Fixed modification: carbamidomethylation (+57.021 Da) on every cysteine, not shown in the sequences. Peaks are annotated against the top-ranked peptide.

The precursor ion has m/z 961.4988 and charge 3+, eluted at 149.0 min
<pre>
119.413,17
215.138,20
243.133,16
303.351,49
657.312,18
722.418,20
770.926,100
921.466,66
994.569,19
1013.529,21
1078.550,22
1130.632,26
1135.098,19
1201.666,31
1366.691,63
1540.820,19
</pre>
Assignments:
| m/z | ion |
|---|---|
| 722.418 | y(6) |
| 1130.632 | y(10) |
| 1201.666 | y(11) |
| 770.926 | y(14)++ |
| 921.466 | y(17)++ |
| 1013.529 | y(19)++ |
| 243.133 | b(2) |
| 215.138 | a(2) |
Leading candidate: LEGSEVLEALGEDPEIAHTGIIFSLSR
Estimated probability: 0.90
Next best: -
Chemical formula: C127H204N32O44
Calculated mass: 2881.4709 Da
Intensity explained: 57%
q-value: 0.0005
Measured neutral mass: 2881.475 Da
Residues whose order the peaks leave open: L1-E2, G3-E8, A9-L10, G11-D13, P14-I16, H18-I21, I22-R27

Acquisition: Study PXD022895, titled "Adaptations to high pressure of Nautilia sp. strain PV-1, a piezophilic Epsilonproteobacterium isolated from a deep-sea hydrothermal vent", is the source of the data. Material from Nautilia sp. PV-1 was analysed. The study examines how hydrostatic pressure affects protein expression in a piezophilic, thermophilic, chemolithoautotrophic deep-sea vent bacterium. Cells were grown in a high-pressure continuous culture at high pressure (20 MPa) and low pressure, and in low-pressure batch culture, and compared by label-free spectral-counting proteomics with two biological and two technical replicates. The sample: strain: PV-1; material: cells; genome: NZ_CP026530. Protease: trypsin. Which instrument? Q Exactive HF.